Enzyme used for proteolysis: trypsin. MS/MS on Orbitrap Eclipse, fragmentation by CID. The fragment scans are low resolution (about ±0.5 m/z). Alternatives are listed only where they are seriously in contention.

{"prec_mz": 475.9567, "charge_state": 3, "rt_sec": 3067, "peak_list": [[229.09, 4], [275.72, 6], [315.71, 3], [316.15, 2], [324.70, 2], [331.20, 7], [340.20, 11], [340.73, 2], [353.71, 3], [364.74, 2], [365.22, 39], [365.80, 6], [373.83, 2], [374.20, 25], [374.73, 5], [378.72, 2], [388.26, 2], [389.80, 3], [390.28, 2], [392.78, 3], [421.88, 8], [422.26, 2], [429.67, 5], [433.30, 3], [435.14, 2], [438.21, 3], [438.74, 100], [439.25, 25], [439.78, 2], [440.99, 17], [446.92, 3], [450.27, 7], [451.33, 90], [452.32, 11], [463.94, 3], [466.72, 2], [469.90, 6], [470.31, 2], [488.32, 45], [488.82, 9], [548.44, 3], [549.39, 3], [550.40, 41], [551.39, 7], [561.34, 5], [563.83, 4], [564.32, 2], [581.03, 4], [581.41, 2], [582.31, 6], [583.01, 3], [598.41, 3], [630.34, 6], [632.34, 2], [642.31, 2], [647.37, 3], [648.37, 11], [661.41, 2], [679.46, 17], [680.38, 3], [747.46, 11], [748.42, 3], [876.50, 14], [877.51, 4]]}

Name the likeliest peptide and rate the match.
1) (tmtpro)-GAGASVEVK(tmtpro) (prob. 0.99)

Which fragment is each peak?
mz,ion
451.33,y1
550.40,y2
679.46,y3
340.20,y3 2+
389.80,y4 2+
561.34,b4
648.37,b5
747.46,b6
374.20,b6 2+
876.50,b7
438.74,b7 2+
488.32,b8 2+
661.41,y3-H2O
630.34,b5-H2O
365.22,b6-H2O 2+
452.32,y1 M+1
551.39,y2 M+1
680.38,y3 M+1
748.42,b6 M+1
877.51,b7 M+1

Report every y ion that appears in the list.
y1, y2, y3 and y4.

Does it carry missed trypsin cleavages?
Count: 0.

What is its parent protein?
Large ribosomal subunit protein bL12 (rplL, A0A291QEC0), residues 120 to 128.

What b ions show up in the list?
b4, b5, b6, b7 and b8.